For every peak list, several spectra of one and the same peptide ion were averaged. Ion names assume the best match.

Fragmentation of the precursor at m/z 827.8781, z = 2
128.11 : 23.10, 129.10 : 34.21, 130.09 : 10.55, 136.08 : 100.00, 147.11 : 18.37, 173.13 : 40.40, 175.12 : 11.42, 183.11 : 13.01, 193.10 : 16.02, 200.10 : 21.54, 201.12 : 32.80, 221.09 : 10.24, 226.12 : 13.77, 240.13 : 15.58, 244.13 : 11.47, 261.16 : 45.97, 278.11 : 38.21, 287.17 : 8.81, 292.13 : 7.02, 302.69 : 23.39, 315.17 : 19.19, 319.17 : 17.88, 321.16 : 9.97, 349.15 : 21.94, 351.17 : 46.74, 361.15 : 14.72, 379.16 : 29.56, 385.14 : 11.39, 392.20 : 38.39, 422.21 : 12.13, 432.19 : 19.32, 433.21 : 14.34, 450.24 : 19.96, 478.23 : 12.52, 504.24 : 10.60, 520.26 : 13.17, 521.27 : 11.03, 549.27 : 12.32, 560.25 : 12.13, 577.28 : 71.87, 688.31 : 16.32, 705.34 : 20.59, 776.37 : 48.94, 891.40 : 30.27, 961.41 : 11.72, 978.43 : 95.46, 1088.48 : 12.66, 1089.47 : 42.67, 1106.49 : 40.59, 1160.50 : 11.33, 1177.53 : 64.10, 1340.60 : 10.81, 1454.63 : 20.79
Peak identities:
m/z 147.11: y1 +K
m/z 261.16: y2 +N
m/z 392.20: y3 +M
m/z 520.26: y4 +Q
m/z 577.28: y5 +G
m/z 705.34: y6 +Q
m/z 776.37: y7 +A
m/z 891.40: y8 +D
m/z 978.43: y9 +S
m/z 1106.49: y10 +Q
m/z 1177.53: y11 +A
m/z 1340.60: y12 +Y
m/z 1454.63: y14 +GG
m/z 201.12: b2 +VT
m/z 315.17: b4 +GG
m/z 478.23: b5 +Y
m/z 549.27: b6 +A
m/z 129.10: y1-H2O
m/z 130.09: y1-NH3
m/z 244.13: y2-NH3
m/z 560.25: y5-NH3
m/z 688.31: y6-NH3
m/z 961.41: y9-NH3
m/z 1088.48: y10-H2O
m/z 1089.47: y10-NH3
m/z 1160.50: y11-NH3
m/z 183.11: b2-H2O
m/z 240.13: b3-H2O
m/z 173.13: a2
m/z 287.17: a4
m/z 450.24: a5
m/z 521.27: a6
m/z 193.10: internal GY-CO
m/z 200.10: internal AQ
m/z 221.09: internal GY
m/z 278.11: internal GGY
m/z 292.13: internal GYA
m/z 349.15: internal GGYA
m/z 379.16: internal TGGY
m/z 136.08: imm. Y
Ranked matches: {"VTGGYAQSDAQGQMNK": "high, 99%"}
Mods: none
Molecular formula: C67H107N21O26S
Calculated mass: 1653.7417 Da
Matched intensity: 83%
Bond coverage: 13 of 15
Species: Escherichia coli
Residues the ladder does not order: V1-T2

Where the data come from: The sample was prepared from Escherichia coli. The peptide ions were fragmented by HCD.